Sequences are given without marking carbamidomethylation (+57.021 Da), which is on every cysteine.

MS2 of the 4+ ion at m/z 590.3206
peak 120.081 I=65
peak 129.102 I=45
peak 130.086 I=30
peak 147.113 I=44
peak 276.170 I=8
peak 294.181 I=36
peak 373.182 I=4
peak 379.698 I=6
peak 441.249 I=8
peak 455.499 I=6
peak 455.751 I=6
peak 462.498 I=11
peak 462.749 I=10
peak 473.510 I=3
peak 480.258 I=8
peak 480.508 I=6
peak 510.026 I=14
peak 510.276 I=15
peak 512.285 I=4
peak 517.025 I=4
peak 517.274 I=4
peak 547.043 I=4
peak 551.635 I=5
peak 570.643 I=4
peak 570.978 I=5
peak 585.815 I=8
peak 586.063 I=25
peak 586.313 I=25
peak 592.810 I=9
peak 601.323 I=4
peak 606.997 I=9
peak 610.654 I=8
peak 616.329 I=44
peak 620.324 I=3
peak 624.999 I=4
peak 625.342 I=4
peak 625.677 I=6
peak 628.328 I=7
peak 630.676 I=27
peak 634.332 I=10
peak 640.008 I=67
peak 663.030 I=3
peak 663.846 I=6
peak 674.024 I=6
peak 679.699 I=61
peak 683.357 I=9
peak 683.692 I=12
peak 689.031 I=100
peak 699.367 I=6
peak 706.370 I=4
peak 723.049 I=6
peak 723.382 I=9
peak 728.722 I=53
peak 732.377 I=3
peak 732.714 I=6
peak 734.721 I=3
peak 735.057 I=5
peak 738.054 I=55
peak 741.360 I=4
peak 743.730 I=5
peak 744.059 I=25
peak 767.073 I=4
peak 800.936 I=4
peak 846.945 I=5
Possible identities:
  RSETQRLGAQGAAAVRGHAFFK: 99%
Chemical formula: C102H164N36O29; Bonds covered: 13 of 21; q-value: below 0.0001; Stretches of unproven order: S2-E3, T4-R6, L7-G11, V15-R16
Peak annotations:
- imm F, 120.081
- y1-H2O, 129.102
- y1-NH3, 130.086
- y1, 147.113
- y2-H2O, 276.170
- y2, 294.181
- b3, 373.182
- b6^2, 379.698
- y3, 441.249
- y4, 512.285
- b16^3, 551.635
- b17^3, 570.643
- b17^3 iso1, 570.978
- p-H2O^4, 585.815
- p-NH3^4, 586.063
- p-NH3^4 iso1, 586.313
- b11^2, 592.810
- b12^2, 628.328
- b19^3, 640.008
- b13^2, 663.846
- b20^3, 689.031
- b14^2, 699.367
- y6, 706.370
- y21^3, 734.721
- y21^3 iso1, 735.057
- b21^3, 738.054
- b6-NH3, 741.360
- y16^2, 800.936
- b17-NH3^2, 846.945

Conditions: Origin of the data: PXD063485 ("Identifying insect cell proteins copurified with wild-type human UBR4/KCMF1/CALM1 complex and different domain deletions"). Origin (species): Trichoplusia ni. Sample conditions: strain: High Five cells; material: purified recombinant human UBR4/KCMF1/CALM1 complex with copurified insect proteins; extract: HisTrap affinity and size-exclusion purification. Cleavage enzyme: trypsin. For these measurements the instrument was Orbitrap Exploris 480 and fragmentation was done by HCD.